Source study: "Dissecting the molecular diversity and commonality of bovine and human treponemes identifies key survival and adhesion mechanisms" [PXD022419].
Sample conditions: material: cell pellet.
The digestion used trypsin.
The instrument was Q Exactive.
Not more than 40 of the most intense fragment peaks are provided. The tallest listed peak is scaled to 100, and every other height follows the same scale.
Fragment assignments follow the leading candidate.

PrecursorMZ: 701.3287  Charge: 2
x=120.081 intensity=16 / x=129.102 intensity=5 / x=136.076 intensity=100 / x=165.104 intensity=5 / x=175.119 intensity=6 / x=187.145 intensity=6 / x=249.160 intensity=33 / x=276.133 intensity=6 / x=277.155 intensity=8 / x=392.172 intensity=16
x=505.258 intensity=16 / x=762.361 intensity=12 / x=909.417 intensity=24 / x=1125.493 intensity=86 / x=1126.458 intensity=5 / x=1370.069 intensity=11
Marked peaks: 175.12 y1 +R; 392.17 y3 +GC[Carbamidomethyl]; 505.26 y4 +I; 762.36 y6 +QE; 909.42 y7 +F; 1125.49 y9 +SE; 277.16 b2 +LY; 249.16 a2; 276.13 internal FQ; 120.08 imm(F); 136.08 imm(Y)
Peptide: LYSEFQEIGC[Carbamidomethyl]R [99%]
Modified residues: carbamidomethylation on C10; Mass error: +2.4 ppm; Bonds covered: 6 of 10; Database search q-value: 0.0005; Protein: Alkyl hydroperoxide reductase C (HMPREF9195_01666, A0AA87TEP1); Location: 58-68; Measured neutral mass: 1400.643 Da